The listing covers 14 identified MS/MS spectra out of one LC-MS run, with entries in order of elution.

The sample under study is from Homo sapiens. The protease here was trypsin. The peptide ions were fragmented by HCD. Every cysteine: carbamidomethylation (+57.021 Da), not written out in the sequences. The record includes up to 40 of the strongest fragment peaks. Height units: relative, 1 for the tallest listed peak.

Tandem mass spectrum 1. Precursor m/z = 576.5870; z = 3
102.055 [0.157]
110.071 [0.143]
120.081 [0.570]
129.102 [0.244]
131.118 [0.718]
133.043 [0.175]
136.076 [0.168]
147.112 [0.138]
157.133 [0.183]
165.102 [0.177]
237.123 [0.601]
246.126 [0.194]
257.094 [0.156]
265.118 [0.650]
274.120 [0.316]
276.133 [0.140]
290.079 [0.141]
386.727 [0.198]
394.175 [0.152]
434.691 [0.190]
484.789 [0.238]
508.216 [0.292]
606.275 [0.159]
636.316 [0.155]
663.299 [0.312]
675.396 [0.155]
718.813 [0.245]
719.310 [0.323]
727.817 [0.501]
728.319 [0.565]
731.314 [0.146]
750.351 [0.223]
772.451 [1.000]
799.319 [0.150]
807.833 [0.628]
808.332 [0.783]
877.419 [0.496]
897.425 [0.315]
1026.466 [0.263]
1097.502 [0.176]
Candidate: LCENNAEFNKNCSK 99%
Matched intensity: 57%
Organism: Homo sapiens
Observed mass: 1726.739 Da
Assigned peaks: 147.11 y1 +K | 394.18 y3 +CS | 508.22 y4 +N | 636.32 y5 +K | 750.35 y6 +N | 897.43 y7 +F | 1026.47 y8 +E | 1097.50 y9 +A | 606.28 y10 2+ +N | 663.30 y11 2+ +N | 727.82 y12 2+ +E | 807.83 y13 2+ +C | 274.12 b2 +LC | 129.10 y1-H2O | 718.81 y12-H2O 2+ | 719.31 y12-NH3 2+ | 799.32 y13-NH3 2+ | 246.13 a2 | 290.08 int(CE) | 102.06 imm(E) | 120.08 imm(F) | 133.04 imm(C(cam)) | 728.32 y12 2+ isotope | 808.33 y13 2+ isotope

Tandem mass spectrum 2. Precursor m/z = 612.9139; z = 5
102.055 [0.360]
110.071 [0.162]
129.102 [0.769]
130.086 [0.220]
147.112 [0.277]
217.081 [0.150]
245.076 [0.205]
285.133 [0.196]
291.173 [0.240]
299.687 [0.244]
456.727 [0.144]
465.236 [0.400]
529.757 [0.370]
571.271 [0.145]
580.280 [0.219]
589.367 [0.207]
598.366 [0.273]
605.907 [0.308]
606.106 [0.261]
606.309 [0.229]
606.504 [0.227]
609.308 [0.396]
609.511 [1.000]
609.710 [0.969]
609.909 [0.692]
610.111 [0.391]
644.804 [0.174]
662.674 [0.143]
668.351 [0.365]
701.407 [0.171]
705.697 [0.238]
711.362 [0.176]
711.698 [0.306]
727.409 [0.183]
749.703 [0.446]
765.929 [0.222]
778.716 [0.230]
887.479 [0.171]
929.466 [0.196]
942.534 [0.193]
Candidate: KRVVDESDETENQEEKAKENLNLSKK 90%
Matched intensity: 83%
Organism: Homo sapiens
Observed mass: 3059.533 Da
Assigned peaks: 147.11 y1 +K | 589.37 y5 | 701.41 y12 2+ | 765.93 y13 2+ +E | 668.35 y17 3+ | 711.36 y18 3+ +E | 749.70 y19 3+ +D | 778.72 y20 3+ +S | 598.37 b5 | 299.69 b5 2+ | 727.41 b6 +E | 929.47 b8 +SD | 465.24 b8 2+ | 529.76 b9 2+ +E | 580.28 b10 2+ +T | 644.80 b11 2+ +E | 129.10 y1-H2O | 130.09 y1-NH3 | 291.17 b5-NH3 2+ | 456.73 b8-NH3 2+ | 571.27 b10-H2O 2+ | 609.31 prec-H2O 5+ | 609.51 prec-NH3 5+ | 217.08 int(ES) | 245.08 int(DE) | 102.06 imm(E) | 609.71 prec-NH3 5+ isotope | 609.91 prec-NH3 5+ 2nd isotope | 610.11 prec-NH3 5+ 3rd isotope | 711.70 y18 3+ isotope

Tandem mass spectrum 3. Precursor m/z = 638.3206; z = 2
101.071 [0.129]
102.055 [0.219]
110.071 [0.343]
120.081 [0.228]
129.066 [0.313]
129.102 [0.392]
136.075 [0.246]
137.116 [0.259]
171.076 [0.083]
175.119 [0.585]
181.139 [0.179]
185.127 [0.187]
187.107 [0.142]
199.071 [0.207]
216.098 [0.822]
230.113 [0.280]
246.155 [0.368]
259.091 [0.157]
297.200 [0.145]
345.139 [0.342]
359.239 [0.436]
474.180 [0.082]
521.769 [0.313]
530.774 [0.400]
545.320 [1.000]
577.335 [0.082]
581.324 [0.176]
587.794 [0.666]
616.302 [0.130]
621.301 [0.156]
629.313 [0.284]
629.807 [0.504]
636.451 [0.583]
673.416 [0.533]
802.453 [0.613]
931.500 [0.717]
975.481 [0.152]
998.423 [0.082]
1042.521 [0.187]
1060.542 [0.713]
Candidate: TNEEEKWLAR 99%
Matched intensity: 69%
Organism: Homo sapiens
Observed mass: 1274.627 Da
Assigned peaks: 175.12 y1 +R | 246.16 y2 +A | 359.24 y3 +L | 545.32 y4 +W | 673.42 y5 +K | 802.45 y6 +E | 931.50 y7 +E | 1060.54 y8 +E | 530.77 y8 2+ | 587.79 y9 2+ +N | 216.10 b2 +TN | 345.14 b3 +E | 474.18 b4 +E | 1042.52 y8-H2O | 521.77 y8-H2O 2+ | 199.07 b2-NH3 | 629.31 prec-H2O 2+ | 629.81 prec-NH3 2+ | 185.13 int(LA) | 259.09 int(EE) | 102.06 imm(E)

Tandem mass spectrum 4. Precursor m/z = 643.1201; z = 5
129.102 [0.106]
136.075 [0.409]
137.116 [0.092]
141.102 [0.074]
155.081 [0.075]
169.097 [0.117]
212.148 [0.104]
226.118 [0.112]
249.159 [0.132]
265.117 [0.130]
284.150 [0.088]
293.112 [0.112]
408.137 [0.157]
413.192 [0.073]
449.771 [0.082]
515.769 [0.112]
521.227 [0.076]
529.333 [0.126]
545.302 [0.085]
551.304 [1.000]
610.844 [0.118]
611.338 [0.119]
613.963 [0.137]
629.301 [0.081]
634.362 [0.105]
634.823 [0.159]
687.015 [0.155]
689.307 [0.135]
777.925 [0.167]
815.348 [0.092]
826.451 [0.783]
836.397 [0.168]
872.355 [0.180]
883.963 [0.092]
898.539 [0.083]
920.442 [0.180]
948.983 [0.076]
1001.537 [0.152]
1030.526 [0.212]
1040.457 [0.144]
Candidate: NDKEAAGEGPALYEDPPDQKTSPSGKPATLK 90%
Matched intensity: 61%
Organism: Homo sapiens
Observed mass: 3210.564 Da
Assigned peaks: 529.33 y5 | 898.54 y9 | 449.77 y9 2+ | 777.93 y15 2+ | 826.45 y16 2+ +P | 551.30 y16 3+ | 883.96 y17 2+ +D | 687.02 y19 3+ +YE | 815.35 b8 | 1040.46 b11 +GPA | 129.10 y1-H2O | 141.10 int(PA-CO) | 155.08 int(GP) | 169.10 int(PA) | 226.12 int(GPA) | 265.12 int(YE-CO) | 293.11 int(YE) | 408.14 int(YED) | 136.08 imm(Y)

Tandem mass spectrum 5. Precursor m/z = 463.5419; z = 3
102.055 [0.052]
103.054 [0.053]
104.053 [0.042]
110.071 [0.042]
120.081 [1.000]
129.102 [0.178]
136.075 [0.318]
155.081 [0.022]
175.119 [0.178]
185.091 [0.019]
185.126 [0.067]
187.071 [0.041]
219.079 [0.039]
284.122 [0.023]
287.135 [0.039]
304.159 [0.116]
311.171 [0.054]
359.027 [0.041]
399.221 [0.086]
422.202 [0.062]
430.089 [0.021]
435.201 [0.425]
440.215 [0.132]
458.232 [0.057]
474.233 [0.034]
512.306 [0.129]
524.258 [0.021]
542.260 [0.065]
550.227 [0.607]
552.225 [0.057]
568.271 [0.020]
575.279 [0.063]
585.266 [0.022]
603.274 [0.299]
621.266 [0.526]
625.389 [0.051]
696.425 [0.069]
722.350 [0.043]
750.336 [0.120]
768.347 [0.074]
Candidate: EAKEYFADMER 99%
Matched intensity: 76%
Organism: Homo sapiens
Observed mass: 1387.604 Da
Assigned peaks: 175.12 y1 +R | 304.16 y2 +E | 435.20 y3 +M | 550.23 y4 +D | 621.27 y5 +A | 768.35 b6 | 287.14 y2-NH3 | 311.17 b3-H2O | 440.22 b4-H2O | 603.27 b5-H2O | 750.34 b6-H2O | 102.06 a1 | 187.07 int(AD) | 568.27 int(KEYF) | 104.05 imm(M) | 120.08 imm(F) | 136.08 imm(Y)

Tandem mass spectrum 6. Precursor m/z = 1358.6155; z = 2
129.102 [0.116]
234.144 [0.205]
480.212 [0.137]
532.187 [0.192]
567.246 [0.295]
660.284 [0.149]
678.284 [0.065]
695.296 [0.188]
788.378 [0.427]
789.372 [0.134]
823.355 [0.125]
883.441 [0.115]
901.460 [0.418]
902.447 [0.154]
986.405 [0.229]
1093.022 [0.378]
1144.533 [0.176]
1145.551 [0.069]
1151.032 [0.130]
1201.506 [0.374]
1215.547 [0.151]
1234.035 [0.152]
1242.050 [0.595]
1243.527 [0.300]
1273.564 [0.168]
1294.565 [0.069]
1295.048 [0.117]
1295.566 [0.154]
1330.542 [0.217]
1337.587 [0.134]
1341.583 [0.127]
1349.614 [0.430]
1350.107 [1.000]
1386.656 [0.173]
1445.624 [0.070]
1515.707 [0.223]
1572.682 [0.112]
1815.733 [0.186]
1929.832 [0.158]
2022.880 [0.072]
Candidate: TGEEDKKINEELESQYQQSMDSK 99%
Matched intensity: 70%
Organism: Homo sapiens
Observed mass: 2715.216 Da
Assigned peaks: 234.14 y2 +SK | 480.21 y4 +MD | 567.25 y5 +S | 695.30 y6 +Q | 823.36 y7 +Q | 1201.51 y10 +SQY | 1330.54 y11 +E | 1572.68 y13 +EL | 1093.02 y18 2+ | 532.19 b5 | 660.28 b6 +K | 788.38 b7 +K | 901.46 b8 +I | 1144.53 b10 +NE | 1386.66 b12 +EL | 1515.71 b13 +E | 1242.05 b21 2+ | 129.10 y1-H2O | 678.28 y6-NH3 | 883.44 b8-H2O | 1349.61 prec-H2O 2+ | 1350.11 prec-NH3 2+

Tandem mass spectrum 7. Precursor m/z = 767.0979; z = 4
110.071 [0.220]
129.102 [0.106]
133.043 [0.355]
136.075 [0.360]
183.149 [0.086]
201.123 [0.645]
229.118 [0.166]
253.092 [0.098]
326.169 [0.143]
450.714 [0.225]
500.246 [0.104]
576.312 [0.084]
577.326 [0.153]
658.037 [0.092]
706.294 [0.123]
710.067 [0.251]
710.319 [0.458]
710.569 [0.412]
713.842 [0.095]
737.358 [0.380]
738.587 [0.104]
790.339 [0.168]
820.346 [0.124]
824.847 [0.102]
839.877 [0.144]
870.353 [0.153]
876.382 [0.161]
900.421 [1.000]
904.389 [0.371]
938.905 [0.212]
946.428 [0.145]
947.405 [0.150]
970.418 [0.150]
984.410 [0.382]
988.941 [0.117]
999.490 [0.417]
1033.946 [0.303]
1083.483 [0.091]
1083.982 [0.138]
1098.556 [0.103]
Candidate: DLPIHACSYCGIHDPACVVYCNTSKK 90%
Matched intensity: 84%
Organism: Homo sapiens
Observed mass: 3064.362 Da
Assigned peaks: 577.33 y5 | 737.36 y6 +C | 900.42 y7 +Y | 450.71 y7 2+ | 999.49 y8 +V | 500.25 y8 2+ | 1098.56 y9 +V | 713.84 y12 2+ +PAC | 839.88 y14 2+ +HD | 876.38 y22 3+ | 946.43 y24 3+ +PI | 710.07 y24 4+ | 229.12 b2 +DL | 326.17 b3 +P | 576.31 b5 +IH | 820.35 b14 2+ | 904.39 b16 2+ +PA | 984.41 b17 2+ +C | 1033.95 b18 2+ +V | 1083.48 b19 2+ +V | 129.10 y1-H2O | 201.12 a2 | 253.09 int(HD) | 110.07 imm(H) | 133.04 imm(C(cam)) | 136.08 imm(Y) | 710.32 y24 4+ isotope | 710.57 y24 4+ 2nd isotope | 1083.98 b19 2+ isotope

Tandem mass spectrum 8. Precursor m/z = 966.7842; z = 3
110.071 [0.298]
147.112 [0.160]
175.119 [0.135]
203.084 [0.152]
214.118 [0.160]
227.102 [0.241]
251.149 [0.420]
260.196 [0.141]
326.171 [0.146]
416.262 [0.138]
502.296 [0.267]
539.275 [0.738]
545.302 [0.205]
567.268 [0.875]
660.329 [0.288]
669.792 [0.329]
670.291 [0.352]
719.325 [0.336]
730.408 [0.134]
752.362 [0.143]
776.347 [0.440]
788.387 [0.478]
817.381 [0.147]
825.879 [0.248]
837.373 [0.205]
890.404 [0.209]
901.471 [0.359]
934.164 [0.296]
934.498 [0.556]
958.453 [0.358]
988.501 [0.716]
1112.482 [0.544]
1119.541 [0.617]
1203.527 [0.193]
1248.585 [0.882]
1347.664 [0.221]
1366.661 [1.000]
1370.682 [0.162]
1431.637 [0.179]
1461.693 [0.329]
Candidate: LHSSKGEEEDPEVNVEMSLQDEIQR 99%
Matched intensity: 59%
Organism: Homo sapiens
Observed mass: 2897.331 Da
Assigned peaks: 175.12 y1 +R | 416.26 y3 +IQ | 545.30 y4 +E | 660.33 y5 +D | 788.39 y6 +Q | 901.47 y7 +L | 988.50 y8 +S | 1119.54 y9 +M | 1248.59 y10 +E | 1347.66 y11 +V | 1461.69 y12 +N | 251.15 b2 +LH | 1112.48 b10 | 669.79 b12 2+ +PE | 719.33 b13 2+ +V | 776.35 b14 2+ +N | 825.88 b15 2+ +V | 890.40 b16 2+ +E | 214.12 int(VN) | 227.10 int(PE) | 326.17 int(PEV) | 110.07 imm(H) | 670.29 b12 2+ isotope

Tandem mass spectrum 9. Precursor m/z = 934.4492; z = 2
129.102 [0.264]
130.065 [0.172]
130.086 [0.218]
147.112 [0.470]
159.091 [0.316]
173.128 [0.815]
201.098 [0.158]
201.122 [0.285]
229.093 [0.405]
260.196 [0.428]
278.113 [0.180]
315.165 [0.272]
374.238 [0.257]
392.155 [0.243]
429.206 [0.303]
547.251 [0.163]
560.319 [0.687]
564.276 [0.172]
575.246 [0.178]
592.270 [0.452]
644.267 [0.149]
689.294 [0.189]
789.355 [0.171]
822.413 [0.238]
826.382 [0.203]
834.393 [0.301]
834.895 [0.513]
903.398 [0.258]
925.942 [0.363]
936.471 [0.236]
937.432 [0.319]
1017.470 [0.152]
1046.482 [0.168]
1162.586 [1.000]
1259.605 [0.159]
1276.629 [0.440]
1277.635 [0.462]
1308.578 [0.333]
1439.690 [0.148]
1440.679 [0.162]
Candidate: SINNYNPKDFDWNLK 99%
Matched intensity: 88%
Organism: Homo sapiens
Observed mass: 1866.884 Da
Assigned peaks: 147.11 y1 +K | 260.20 y2 +L | 374.24 y3 +N | 560.32 y4 +W | 822.41 y6 +FD | 937.43 y7 +D | 1162.59 y9 +PK | 1276.63 y10 +N | 1439.69 y11 +Y | 834.39 y13 2+ +NN | 201.12 b2 +SI | 315.17 b3 +N | 429.21 b4 +N | 592.27 b5 +Y | 1046.48 b9 | 1308.58 b11 +FD | 129.10 y1-H2O | 130.09 y1-NH3 | 1259.61 y10-NH3 | 575.25 b5-NH3 | 689.29 b6-NH3 | 173.13 a2 | 564.28 a5 | 925.94 prec-NH3 2+ | 201.10 int(NN-CO) | 229.09 int(NN) | 278.11 int(NY) | 392.16 int(NNY) | 789.36 int(PKDFDW) | 159.09 imm(W) | 834.90 y13 2+ isotope | 1277.64 y10 isotope

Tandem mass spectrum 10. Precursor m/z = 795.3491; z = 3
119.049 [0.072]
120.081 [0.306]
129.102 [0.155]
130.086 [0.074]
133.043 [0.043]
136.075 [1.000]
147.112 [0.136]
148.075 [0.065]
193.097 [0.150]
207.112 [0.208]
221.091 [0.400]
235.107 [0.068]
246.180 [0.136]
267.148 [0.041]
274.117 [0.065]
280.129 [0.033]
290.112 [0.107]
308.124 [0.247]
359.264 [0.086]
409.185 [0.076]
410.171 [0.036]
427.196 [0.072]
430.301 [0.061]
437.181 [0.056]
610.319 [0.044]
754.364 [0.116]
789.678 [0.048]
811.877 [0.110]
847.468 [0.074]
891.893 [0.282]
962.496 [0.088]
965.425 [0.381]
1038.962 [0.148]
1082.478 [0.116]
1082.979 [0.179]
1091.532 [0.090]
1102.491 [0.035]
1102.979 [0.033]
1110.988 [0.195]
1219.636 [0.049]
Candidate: YGSFFCDCGAKEDGSCLALVK 99%
Matched intensity: 91%
Organism: Homo sapiens
Observed mass: 2383.025 Da
Assigned peaks: 147.11 y1 +K | 246.18 y2 +V | 359.26 y3 +L | 430.30 y4 +A | 847.47 y8 | 962.50 y9 +D | 1091.53 y10 +E | 1219.64 y11 +K | 610.32 y11 2+ | 754.36 y14 2+ +CGA | 811.88 y15 2+ +D | 891.89 y16 2+ +C | 965.43 y17 2+ +F | 1038.96 y18 2+ +F | 1082.48 y19 2+ +S | 1110.99 y20 2+ +G | 221.09 b2 +YG | 308.12 b3 +S | 129.10 y1-H2O | 130.09 y1-NH3 | 290.11 b3-H2O | 437.18 b4-H2O | 193.10 a2 | 280.13 a3 | 789.68 prec-NH3 3+ | 207.11 int(SF-CO) | 235.11 int(SF) | 120.08 imm(F) | 133.04 imm(C(cam)) | 136.08 imm(Y) | 1082.98 y19 2+ isotope

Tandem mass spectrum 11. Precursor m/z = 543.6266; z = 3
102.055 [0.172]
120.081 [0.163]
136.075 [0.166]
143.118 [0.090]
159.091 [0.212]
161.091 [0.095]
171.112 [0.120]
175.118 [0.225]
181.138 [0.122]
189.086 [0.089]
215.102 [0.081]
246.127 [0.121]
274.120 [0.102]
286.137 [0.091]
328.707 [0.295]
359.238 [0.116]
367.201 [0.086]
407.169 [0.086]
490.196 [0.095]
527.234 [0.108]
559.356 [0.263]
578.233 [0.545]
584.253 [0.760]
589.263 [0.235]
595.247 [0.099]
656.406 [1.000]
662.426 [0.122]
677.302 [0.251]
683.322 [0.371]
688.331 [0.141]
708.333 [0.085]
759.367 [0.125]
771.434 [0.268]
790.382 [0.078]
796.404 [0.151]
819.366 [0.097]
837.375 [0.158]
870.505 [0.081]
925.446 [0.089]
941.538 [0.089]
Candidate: CLSEVVAVDPSILAR 99%
Matched intensity: 49%
Organism: Homo sapiens
Observed mass: 1627.858 Da
Assigned peaks: 175.12 y1 +R | 359.24 y3 +LA | 559.36 y5 +SI | 656.41 y6 +P | 328.71 y6 2+ | 771.43 y7 +D | 870.51 y8 +V | 941.54 y9 +A | 274.12 b2 +CL | 490.20 b4 +SE | 589.26 b5 +V | 688.33 b6 +V | 759.37 b7 +A | 246.13 a2 | 143.12 int(VA-CO) | 171.11 int(VA) | 215.10 int(VD) | 286.14 int(AVD) | 102.06 imm(E)

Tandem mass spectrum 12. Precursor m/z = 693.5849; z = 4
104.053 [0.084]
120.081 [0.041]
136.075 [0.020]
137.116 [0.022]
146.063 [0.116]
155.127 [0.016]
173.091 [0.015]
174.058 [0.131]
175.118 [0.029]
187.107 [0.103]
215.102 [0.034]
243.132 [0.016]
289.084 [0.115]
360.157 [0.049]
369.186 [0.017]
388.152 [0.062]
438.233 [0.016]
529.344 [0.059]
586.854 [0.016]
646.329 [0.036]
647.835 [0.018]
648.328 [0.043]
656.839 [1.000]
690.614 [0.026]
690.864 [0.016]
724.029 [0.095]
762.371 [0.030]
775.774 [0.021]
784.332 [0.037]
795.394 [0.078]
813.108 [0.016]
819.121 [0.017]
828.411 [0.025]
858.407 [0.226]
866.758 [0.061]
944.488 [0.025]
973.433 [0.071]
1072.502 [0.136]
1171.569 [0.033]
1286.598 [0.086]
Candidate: [Acetyl]-MDVVDPDIFNRDPRDHYDLLQR 90%
Matched intensity: 75%
Organism: Homo sapiens
Observed mass: 2770.310 Da
Assigned peaks: 175.12 y1 +R | 529.34 y4 +LLQ | 944.49 y7 +HYD | 656.84 y10 2+ +PRD | 438.23 y10 3+ | 724.03 y17 3+ | 762.37 y18 3+ +D | 795.39 y19 3+ +V | 828.41 y20 3+ +V | 866.76 y21 3+ +D | 174.06 b1 +[Acetyl]-M | 289.08 b2 +D | 388.15 b3 +V | 647.84 y10-H2O 2+ | 648.33 y10-NH3 2+ | 146.06 a1 | 360.16 a3 | 187.11 int(DV-CO) | 215.10 int(DV) | 369.19 int(RDP) | 784.33 int(PRDHYD) | 104.05 imm(M) | 120.08 imm(F) | 136.08 imm(Y)

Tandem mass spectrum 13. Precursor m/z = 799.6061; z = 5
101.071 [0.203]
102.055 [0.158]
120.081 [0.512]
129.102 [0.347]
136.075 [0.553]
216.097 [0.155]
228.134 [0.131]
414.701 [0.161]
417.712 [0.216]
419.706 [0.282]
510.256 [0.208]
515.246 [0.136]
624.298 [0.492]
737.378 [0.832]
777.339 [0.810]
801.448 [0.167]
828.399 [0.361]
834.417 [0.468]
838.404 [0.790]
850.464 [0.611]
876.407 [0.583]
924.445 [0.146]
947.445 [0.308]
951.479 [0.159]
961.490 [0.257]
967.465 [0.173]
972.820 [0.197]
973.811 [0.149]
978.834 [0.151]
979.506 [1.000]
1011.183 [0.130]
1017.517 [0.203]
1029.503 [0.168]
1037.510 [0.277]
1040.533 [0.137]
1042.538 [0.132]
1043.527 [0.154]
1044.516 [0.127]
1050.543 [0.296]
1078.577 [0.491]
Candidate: KQEEFDVANNGSSQANKLIKEELQSQVELLNSFEK 90%
Matched intensity: 60%
Organism: Homo sapiens
Observed mass: 3992.994 Da
Assigned peaks: 510.26 y4 | 624.30 y5 +N | 737.38 y6 +L | 850.46 y7 +L | 979.51 y8 +E | 1078.58 y9 +V | 515.25 b4 | 777.34 b6 +FD | 876.41 b7 +V | 947.45 b8 +A | 1037.51 b19 2+ | 972.82 b26 3+ | 129.10 y1-H2O | 961.49 y8-H2O | 120.08 b2-H2O 2+ | 216.10 int(SQ) | 228.13 int(QV) | 101.07 imm(Q) | 102.06 imm(E)

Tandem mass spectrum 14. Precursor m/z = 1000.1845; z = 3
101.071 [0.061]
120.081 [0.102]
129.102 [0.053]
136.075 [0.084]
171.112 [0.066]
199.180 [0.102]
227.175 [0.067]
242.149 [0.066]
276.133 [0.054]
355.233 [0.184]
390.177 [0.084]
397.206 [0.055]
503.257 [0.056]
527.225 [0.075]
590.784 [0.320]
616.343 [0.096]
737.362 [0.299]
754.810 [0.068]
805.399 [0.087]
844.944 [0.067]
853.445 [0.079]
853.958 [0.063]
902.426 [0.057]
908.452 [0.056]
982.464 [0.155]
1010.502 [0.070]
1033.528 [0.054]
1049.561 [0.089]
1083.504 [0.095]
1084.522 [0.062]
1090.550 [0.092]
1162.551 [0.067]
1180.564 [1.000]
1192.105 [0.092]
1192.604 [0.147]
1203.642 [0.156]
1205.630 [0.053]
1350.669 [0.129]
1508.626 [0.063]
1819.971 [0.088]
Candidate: IIQFNPGPEKYFTLGLPTGSTPLGCYK 90%
Matched intensity: 75%
Organism: Homo sapiens
Observed mass: 2997.532 Da
Assigned peaks: 527.23 y4 | 737.36 y6 +PL | 982.46 y9 +GST | 1083.50 y10 +T | 1180.56 y11 +P | 590.78 y11 2+ | 1350.67 y13 +GL | 1192.11 y22 2+ | 227.18 b2 +II | 355.23 b3 +Q | 616.34 b5 +FN | 853.45 b15 2+ | 129.10 y1-H2O | 1162.55 y11-H2O | 199.18 a2 | 171.11 int(LG) | 242.15 int(IQ) | 276.13 int(QF) | 390.18 int(QFN) | 503.26 int(IQFN) | 101.07 imm(Q) | 120.08 imm(F) | 136.08 imm(Y) | 1192.60 y22 2+ isotope